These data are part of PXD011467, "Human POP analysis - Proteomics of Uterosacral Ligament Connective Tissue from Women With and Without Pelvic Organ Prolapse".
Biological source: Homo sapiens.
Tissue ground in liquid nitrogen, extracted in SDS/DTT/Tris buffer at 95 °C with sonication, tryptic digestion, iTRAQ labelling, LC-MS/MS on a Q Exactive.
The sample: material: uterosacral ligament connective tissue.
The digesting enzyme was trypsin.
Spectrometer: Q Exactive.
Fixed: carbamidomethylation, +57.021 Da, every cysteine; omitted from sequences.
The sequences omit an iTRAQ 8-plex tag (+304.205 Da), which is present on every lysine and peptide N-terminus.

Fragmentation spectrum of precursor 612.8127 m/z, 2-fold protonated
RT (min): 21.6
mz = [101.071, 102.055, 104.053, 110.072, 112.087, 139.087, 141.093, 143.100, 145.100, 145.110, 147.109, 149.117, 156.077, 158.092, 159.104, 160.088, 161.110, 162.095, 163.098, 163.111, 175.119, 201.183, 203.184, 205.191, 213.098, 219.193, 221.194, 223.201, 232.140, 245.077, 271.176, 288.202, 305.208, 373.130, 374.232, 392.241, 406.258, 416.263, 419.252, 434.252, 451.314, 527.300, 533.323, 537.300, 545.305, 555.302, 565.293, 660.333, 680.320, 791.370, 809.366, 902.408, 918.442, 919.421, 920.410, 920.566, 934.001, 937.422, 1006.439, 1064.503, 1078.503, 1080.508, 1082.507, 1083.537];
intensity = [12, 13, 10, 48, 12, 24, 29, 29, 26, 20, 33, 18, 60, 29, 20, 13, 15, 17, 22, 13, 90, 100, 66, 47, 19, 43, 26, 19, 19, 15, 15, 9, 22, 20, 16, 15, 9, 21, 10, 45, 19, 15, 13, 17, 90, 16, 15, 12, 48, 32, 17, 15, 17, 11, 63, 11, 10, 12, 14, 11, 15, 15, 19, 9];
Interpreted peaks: 175.12 = y1+ +R, 288.20 = y2+ +I, 416.26 = y3+ +Q, 545.31 = y4+ +E, 660.33 = y5+ +D, 791.37 = y6+ +M, 434.25 = b1+ +E, 565.29 = b2+ +M, 680.32 = b3+ +D, 809.37 = b4+ +E, 937.42 = b5+ +Q, 158.09 = y1-NH3+, 271.18 = y2-NH3+, 527.30 = y4-H2O+, 919.42 = b5-H2O+, 920.41 = b5-NH3+, 406.26 = a1+, 537.30 = a2+, 101.07 = imm. Q, 102.06 = imm. E, 104.05 = imm. M, 112.09 = imm. R-NH3
What it could be:
* EMDEQIR | very high, 99%
Theoretical neutral mass: 1223.6123 Da; Error: -1.2 ppm; Intensity explained: 37%; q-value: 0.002; Precursor neutral mass: 1223.611 Da